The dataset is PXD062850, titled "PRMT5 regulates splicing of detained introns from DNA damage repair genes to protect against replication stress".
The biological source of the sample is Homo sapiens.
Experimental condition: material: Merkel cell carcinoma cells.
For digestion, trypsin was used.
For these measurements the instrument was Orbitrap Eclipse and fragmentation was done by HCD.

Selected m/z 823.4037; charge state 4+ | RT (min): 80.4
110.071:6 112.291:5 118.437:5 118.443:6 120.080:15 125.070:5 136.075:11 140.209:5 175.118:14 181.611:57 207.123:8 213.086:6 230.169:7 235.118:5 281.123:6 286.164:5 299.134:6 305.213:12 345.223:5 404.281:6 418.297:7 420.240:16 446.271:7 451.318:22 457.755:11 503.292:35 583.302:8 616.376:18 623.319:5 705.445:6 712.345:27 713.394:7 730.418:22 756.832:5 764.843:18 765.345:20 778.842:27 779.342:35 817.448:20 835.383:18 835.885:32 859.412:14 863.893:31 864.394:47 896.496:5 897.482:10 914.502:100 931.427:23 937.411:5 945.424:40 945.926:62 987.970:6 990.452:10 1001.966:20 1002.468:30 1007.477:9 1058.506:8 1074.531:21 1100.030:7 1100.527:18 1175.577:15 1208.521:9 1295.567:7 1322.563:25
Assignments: y1+ = 175.118 | y3+ = 345.223 | y4+ = 446.271 | y5+ = 503.292 | y6+ = 616.376 | y7+ = 730.418 | y8+ = 817.448 | y9+ = 914.502 | y9++ = 457.755 | y10+ = 1074.531 | y11+ = 1175.577 | b1+ = 420.240 | b2+ = 583.302 | b3+ = 712.345 | b4+ = 859.412 | b5+ = 990.452 | b6+ = 1208.521 | b7+ = 1322.563 | b9++ = 778.842 | b10++ = 835.383 | b11++ = 863.893 | b12++ = 945.424 | b13++ = 1001.966 | b14++ = 1058.506 | y7-NH3+ = 713.394 | y9-H2O+ = 896.496 | y9-NH3+ = 897.482 | b15-H2O++ = 1100.030 | b15-NH3++ = 1100.527 | internal-PH-CO = 207.123 | internal-PH = 235.118 | internal-PSN-H2O = 281.123 | internal-PSN = 299.134 | imm H = 110.071 | imm F = 120.080 | imm Y = 136.075 | tag ion = 305.213 | b9++ iso1 = 779.342 | b10++ iso1 = 835.885 | b11++ iso1 = 864.394 | b12++ iso1 = 945.926 | b13++ iso1 = 1002.468
Assignment: [+304.2071]-DYEFMW[+31.9898]NPHLGYILTC[+57.0215]PSNLGTGLR (prob. 0.90)
Molecular formula: C142[13C]7H221N35[15N]2O43S2
Theoretical neutral mass: 3289.5861 Da
Matched intensity: 78%
Measured neutral mass: 3289.586 Da
Residues the ladder does not order: P8-H9, G23-L24